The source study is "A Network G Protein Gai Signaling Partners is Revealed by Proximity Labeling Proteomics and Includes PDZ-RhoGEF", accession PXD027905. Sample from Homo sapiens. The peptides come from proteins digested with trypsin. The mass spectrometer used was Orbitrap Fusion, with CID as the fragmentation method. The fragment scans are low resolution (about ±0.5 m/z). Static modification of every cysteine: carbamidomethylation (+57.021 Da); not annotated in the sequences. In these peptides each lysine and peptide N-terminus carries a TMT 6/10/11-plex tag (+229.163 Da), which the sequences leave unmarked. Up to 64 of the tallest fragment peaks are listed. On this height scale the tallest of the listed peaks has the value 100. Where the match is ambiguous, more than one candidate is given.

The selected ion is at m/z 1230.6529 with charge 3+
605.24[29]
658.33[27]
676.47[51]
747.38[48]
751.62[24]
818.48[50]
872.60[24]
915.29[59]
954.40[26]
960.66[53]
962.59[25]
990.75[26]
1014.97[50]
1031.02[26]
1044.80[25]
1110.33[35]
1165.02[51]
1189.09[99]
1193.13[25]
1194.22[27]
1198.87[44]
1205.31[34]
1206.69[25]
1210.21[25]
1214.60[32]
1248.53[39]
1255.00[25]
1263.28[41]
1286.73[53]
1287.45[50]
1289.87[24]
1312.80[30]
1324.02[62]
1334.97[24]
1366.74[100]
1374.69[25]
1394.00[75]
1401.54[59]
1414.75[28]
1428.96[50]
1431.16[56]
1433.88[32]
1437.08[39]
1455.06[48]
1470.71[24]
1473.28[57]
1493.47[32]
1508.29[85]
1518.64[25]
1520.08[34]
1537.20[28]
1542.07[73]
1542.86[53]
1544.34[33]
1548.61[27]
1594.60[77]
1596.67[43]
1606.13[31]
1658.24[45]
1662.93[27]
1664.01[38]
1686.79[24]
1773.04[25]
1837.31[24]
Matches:
1. MVVPTQSAQGTVIGSSPQMSGMAALAAAAAATQK (confidence 0.90)
Chemical formula: C151[13C]8H271N41[15N]2O50S3 | Share of listed intensity explained: 29% | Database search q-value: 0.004 | Protein: Host cell factor 1 (HCFC1, P51610) | Organism: Homo sapiens | Order taken from the database: M1-A8, Q9-V12, G14-S16, P17-M22, A23-A26, T32-Q33
What each peak is:
605.24 y3
676.47 y4
747.38 y5
818.48 y6
960.66 y8
1286.73 y12
1324.02 y26++
1428.96 b12
1542.07 b13
1773.04 b16
1401.54 b27++
1437.08 b28++
1658.24 b33++
658.33 y4-H2O
872.60 y7-NH3
1312.80 b11-NH3
990.75 b18-H2O++